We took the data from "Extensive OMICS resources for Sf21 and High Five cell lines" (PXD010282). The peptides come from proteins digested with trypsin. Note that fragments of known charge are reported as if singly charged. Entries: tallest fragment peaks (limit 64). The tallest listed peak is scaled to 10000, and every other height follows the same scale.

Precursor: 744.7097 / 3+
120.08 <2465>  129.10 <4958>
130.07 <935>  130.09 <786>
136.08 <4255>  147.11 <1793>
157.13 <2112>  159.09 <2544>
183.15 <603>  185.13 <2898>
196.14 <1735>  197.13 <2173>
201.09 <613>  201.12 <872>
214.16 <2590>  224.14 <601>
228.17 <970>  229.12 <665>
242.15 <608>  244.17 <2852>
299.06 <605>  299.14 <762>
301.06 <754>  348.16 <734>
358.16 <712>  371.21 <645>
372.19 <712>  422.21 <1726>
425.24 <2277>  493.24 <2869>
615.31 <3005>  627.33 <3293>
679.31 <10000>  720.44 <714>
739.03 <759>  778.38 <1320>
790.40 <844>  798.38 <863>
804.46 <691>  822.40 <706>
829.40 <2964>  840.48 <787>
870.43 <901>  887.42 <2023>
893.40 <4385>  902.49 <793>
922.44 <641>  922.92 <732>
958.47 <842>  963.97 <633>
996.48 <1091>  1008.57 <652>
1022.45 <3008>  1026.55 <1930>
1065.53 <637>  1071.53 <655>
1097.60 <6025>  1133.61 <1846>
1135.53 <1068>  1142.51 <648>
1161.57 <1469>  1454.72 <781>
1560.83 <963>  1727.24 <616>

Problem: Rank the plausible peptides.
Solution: {"VKPLVDSTWALEDVGEAM(+15.99)QK": "confident, 99%"}

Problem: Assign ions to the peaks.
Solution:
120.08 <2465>[n/a]  129.10 <4958>[y1-18]
130.07 <935>[n/a]  130.09 <786>[y1-17]
136.08 <4255>[n/a]  147.11 <1793>[y1]
157.13 <2112>[n/a]  159.09 <2544>[imm W]
183.15 <603>[n/a]  185.13 <2898>[n/a]
196.14 <1735>[n/a]  197.13 <2173>[n/a]
201.09 <613>[n/a]  201.12 <872>[n/a]
214.16 <2590>[n/a]  224.14 <601>[n/a]
228.17 <970>[b2]  229.12 <665>[n/a]
242.15 <608>[n/a]  244.17 <2852>[n/a]
299.06 <605>[n/a]  299.14 <762>[n/a]
301.06 <754>[n/a]  348.16 <734>[n/a]
358.16 <712>[n/a]  371.21 <645>[internal-WAL]
372.19 <712>[n/a]  422.21 <1726>[y3]
425.24 <2277>[internal-PLVD]  493.24 <2869>[y4]
615.31 <3005>[y6-64]  627.33 <3293>[n/a]
679.31 <10000>[y6]  720.44 <714>[n/a]
739.03 <759>[n/a]  778.38 <1320>[y7]
790.40 <844>[n/a]  798.38 <863>[n/a]
804.46 <691>[n/a]  822.40 <706>[n/a]
829.40 <2964>[y8-64]  840.48 <787>[b8]
870.43 <901>[n/a]  887.42 <2023>[n/a]
893.40 <4385>[y8]  902.49 <793>[n/a]
922.44 <641>[n/a]  922.92 <732>[n/a]
958.47 <842>[n/a]  963.97 <633>[n/a]
996.48 <1091>[n/a]  1008.57 <652>[n/a]
1022.45 <3008>[y9]  1026.55 <1930>[n/a]
1065.53 <637>[n/a]  1071.53 <655>[y10-64]
1097.60 <6025>[b10]  1133.61 <1846>[n/a]
1135.53 <1068>[y10]  1142.51 <648>[n/a]
1161.57 <1469>[n/a]  1454.72 <781>[n/a]
1560.83 <963>[n/a]  1727.24 <616>[n/a]

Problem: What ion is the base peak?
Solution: m/z 679.31, ion y6, the last 6 residues (GEAMQK), charge 1+.

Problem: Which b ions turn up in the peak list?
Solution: b2, b8 and b10.

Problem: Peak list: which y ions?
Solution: y1, y3, y4, y6, y7, y8, y9 and y10.

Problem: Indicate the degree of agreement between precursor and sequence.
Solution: Against the calculated m/z of 744.7121, the error is -3.2 ppm.